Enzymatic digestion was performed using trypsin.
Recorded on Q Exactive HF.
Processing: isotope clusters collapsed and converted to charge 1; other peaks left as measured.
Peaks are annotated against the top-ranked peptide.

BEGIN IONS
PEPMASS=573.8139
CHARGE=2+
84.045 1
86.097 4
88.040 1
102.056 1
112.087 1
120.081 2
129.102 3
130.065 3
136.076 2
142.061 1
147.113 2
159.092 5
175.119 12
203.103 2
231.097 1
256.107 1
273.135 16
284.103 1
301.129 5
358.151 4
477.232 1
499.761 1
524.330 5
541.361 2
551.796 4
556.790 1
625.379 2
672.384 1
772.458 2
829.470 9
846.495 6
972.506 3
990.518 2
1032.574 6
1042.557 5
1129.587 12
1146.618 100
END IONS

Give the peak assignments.
175.12 y1 +R, 541.36 y4 +PLR, 846.50 y7 +GFT, 1032.57 y8 +W, 301.13 b2 +NW, 358.15 b3 +G, 972.51 b8, 524.33 y4-NH3, 625.38 y5-NH3, 829.47 y7-NH3, 284.10 b2-NH3, 273.14 a2, 1146.62 precursor, 86.10 immonium L/I, 112.09 immonium R-NH3, 120.08 immonium F, 159.09 immonium W

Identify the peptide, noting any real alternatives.
NWGFTPLRR, 99%